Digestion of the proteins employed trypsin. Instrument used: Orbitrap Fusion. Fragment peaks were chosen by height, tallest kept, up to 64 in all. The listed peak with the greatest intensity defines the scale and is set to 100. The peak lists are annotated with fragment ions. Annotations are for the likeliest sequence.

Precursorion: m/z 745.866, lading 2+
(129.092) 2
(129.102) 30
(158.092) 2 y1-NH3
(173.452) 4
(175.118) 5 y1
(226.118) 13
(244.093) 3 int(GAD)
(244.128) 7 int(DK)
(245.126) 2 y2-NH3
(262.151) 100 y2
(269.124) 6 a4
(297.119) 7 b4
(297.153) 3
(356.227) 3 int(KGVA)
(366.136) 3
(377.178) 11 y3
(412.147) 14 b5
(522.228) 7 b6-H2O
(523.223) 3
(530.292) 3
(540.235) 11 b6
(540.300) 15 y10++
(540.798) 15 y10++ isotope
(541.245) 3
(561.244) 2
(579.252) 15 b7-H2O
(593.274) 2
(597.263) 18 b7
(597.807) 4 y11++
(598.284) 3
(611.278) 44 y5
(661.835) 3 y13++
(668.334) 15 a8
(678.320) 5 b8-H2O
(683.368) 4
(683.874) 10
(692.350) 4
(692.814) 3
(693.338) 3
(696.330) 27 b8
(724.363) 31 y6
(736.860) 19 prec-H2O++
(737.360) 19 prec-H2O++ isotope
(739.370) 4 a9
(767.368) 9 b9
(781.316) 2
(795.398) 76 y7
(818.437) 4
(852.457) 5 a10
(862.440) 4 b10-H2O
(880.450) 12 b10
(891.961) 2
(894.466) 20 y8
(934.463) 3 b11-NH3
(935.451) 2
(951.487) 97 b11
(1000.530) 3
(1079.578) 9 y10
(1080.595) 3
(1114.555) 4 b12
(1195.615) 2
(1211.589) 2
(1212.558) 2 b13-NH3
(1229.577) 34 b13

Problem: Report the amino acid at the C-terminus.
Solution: R = arginine.

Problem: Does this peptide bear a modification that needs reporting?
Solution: Yes, cyclisation to pyroglutamate on the N-terminus.

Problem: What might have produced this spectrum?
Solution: [Gln->pyro-Glu]-QGGADKGVAIAYDSR
Reliability: firm, 99%